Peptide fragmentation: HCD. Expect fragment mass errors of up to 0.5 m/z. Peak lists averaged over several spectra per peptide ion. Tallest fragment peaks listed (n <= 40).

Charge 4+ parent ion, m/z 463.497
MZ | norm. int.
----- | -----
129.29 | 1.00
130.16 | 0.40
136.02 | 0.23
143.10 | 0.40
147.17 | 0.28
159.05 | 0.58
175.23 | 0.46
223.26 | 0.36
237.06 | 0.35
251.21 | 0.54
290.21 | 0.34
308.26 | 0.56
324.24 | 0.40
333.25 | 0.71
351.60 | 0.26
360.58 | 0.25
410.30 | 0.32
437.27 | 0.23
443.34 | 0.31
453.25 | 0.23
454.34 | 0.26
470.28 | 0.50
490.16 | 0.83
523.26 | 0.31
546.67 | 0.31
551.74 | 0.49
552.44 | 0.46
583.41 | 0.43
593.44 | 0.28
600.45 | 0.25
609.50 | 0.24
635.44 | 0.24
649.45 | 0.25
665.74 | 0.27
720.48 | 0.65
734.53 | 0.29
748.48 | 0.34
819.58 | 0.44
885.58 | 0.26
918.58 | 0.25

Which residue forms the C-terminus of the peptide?
Lysine, i.e. K.

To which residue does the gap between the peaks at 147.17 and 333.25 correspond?
Between the peaks lies a gap of 186.08, matching tryptophan (W), for which the residue mass is 186.08.

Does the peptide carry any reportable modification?
None.

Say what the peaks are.
147.17 (y1); 159.05 (immonium W); 333.25 (y2); 410.30 (y6++); 453.25 (y3-NH3); 470.28 (y3); 490.16 (y12+++); 523.26 (y8++ or y13+++); 546.67 (y14+++); 551.74 (y9++); 583.41 (y4); 600.45 (y10-H2O++); 609.50 (y10++); 665.74 (y11++); 720.48 (y5); 734.53 (y12++); 819.58 (y6 or y14++); 885.58 (b10-H2O)

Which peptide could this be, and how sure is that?
GGVAVHLDGPEVHIHWK [very high]

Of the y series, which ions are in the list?
y1, y2, y3, y4, y5, y6, y9, y10, y11, y12 and y14.